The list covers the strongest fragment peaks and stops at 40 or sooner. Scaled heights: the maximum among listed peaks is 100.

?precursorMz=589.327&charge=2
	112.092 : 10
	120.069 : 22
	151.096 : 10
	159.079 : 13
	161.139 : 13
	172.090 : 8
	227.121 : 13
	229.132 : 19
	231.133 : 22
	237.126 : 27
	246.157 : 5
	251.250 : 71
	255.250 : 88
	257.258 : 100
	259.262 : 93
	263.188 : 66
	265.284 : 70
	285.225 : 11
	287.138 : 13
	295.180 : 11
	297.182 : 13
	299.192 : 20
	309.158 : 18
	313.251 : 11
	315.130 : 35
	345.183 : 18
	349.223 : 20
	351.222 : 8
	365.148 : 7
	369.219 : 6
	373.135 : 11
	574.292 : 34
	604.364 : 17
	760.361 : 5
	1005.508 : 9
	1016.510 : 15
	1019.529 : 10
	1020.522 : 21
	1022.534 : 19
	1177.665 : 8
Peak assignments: y2 +AR = 246.157, y5 +QAE = 574.292, y7 +AD = 760.361, b3 +(tmtpro)-LAD = 604.364, y2-17 = 229.132
Leading candidate: (tmtpro)-LADQAEAR, weak, 40% or something else, weak, 60%
Neutral mass: 1176.639 Da

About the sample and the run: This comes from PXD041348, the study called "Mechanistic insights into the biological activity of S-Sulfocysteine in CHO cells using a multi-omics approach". The biological source of the sample is Cricetulus griseus. Conditions of this sample: run type: fraction series; strain: CHO-K1 GS; material: cells; extract: tryptic peptides, high pH reversed-phase fraction; fraction: fraction 1. The protease used was trypsin. The instrument in this experiment was timsTOF Pro.